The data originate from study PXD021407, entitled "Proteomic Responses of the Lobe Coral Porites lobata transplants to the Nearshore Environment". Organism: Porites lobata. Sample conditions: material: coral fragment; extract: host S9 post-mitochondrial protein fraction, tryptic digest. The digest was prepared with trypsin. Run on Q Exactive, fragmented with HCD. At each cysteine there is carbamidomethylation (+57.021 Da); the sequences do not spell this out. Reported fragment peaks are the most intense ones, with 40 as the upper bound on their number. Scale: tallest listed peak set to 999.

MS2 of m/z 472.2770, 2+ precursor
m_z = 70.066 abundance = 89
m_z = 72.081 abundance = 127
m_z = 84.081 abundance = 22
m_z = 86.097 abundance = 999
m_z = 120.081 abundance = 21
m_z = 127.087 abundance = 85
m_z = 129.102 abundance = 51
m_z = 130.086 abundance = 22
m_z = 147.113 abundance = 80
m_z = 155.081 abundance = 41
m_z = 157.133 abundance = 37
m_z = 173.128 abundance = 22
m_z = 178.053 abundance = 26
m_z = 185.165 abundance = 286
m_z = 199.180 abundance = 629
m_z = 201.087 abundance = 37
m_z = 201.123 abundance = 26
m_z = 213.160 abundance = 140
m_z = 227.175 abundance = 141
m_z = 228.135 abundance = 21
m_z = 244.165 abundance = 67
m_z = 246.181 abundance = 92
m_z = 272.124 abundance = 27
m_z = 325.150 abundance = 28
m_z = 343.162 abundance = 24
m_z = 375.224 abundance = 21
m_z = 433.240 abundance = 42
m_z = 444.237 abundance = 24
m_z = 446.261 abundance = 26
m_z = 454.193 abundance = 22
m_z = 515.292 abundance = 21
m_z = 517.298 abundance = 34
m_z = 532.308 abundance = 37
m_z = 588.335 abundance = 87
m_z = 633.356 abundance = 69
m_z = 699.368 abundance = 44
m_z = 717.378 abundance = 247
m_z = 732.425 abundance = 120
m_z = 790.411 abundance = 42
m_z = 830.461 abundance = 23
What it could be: {"LIEAAAEVK": "almost certain"}
PTMs: none | Theoretical neutral mass: 942.5386 Da | Matched intensity: 68% | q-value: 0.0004 | From protein: Glyoxylate reductase/hydroxypyruvate reductase (PLOB_00006472, A0ABN8N970) | Protein positions: 152-160 | Organism: Porites lobata | Neutral mass: 942.539 Da | Order not shown by the fragments: none
Fragment matches: y1 147.113, y2 246.181, y3 375.224, y4 446.261, y5 517.298, y6 588.335, y7 717.378, y8 830.461, b2 227.175, y1-18 129.102, y1-17 130.086, y7-18 699.368, a2 199.180, internal EA 201.087, internal EAA 272.124, internal EAAA 343.162, immonium V 72.081, immonium K-17 84.081, immonium L/I 86.097